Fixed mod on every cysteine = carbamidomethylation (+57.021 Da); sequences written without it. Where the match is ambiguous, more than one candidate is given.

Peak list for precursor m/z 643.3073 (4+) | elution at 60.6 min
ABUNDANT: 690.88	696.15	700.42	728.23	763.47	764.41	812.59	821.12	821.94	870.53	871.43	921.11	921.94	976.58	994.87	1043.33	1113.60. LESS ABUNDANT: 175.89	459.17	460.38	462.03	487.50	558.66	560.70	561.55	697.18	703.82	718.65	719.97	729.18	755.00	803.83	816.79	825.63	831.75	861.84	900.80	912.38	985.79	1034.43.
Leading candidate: SLDGIPFTVDAGGNIHCIEDFHR - 0.99
Modifications: only the fixed ones; Molecular formula: C112H168N32O36S; Calculated monoisotopic mass: 2569.2020 Da; Precursor mass error: -0.7 ppm; Cleavages seen: 10 of 22; Source protein: Lipoma-preferred partner isoform X1 (LPP, A0ABM5G4A4); Position in protein: 500-522; Taxon: Pogona vitticeps; Order taken from the database: S1-I5, G12-I15, C17-D20, F21-R23
Matched peaks: {"y3": 459.17, "b11++": 558.66, "y18+++": 696.15, "y12++": 728.23, "y13++": 763.47, "y14++": 821.12, "b8": 831.75, "y15++": 870.53, "y16++": 921.11, "y7": 976.58, "y17-H2O++": 985.79, "y17++": 994.87, "y18++": 1043.33, "y8": 1113.60}

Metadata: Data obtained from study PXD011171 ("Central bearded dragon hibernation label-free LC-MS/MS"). Sample from Pogona vitticeps. The proteins had been digested by trypsin. Instrument for these spectra: Orbitrap Fusion Lumos. Fragments were measured at unit resolution, so match them within 0.5 m/z.